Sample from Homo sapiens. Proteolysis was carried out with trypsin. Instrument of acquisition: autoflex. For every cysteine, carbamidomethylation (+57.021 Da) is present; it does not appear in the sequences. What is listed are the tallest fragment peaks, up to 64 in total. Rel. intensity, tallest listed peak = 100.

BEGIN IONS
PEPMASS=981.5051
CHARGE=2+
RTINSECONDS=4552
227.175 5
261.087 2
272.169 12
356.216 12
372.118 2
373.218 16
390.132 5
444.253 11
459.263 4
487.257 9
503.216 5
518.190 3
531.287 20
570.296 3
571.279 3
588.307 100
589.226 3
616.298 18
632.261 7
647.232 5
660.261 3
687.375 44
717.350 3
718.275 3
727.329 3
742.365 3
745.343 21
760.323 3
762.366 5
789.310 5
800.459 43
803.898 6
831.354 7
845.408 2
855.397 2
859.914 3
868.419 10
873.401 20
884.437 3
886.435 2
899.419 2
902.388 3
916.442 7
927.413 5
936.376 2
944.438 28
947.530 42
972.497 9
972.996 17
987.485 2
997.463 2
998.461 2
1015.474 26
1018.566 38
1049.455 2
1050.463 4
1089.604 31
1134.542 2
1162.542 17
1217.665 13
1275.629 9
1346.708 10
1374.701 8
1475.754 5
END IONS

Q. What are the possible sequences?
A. LLEMEEQAAFLVGSATPR [very high, 99%]

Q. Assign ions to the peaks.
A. y2 (272.169), y3 (373.218), y4 (444.253), y5 (531.287), y6 (588.307), y7 (687.375), y8 (800.459), y9 (947.530), y10 (1018.566), y11 (1089.604), y12 (1217.665), y13 (1346.708), y14 (1475.754), y15++ (803.898), y16++ (868.419), b2 (227.175), b3 (356.216), b4 (487.257), b5 (616.298), b6 (745.343), b7 (873.401), b8 (944.438), b9 (1015.474), b10 (1162.542), b11 (1275.629), b12 (1374.701), y6-H2O (570.296), y6-NH3 (571.279), y16-NH3++ (859.914), y17-NH3++ (916.442), b6-H2O (727.329), b7-H2O (855.397), b8-NH3 (927.413), b9-H2O (997.463), a4 (459.263), a6 (717.350), a7 (845.408), a9 (987.485), a10 (1134.542), prec-H2O++ (972.497), prec-NH3++ (972.996), internal-EME (390.132), internal-LEME (503.216), internal-MEEQ (518.190), b9-H2O iso1 (998.461)

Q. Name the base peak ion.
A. Identity of m/z 588.307: y6 - the last 6 residues (GSATPR), charge 1+.

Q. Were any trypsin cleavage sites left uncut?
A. No missed sites.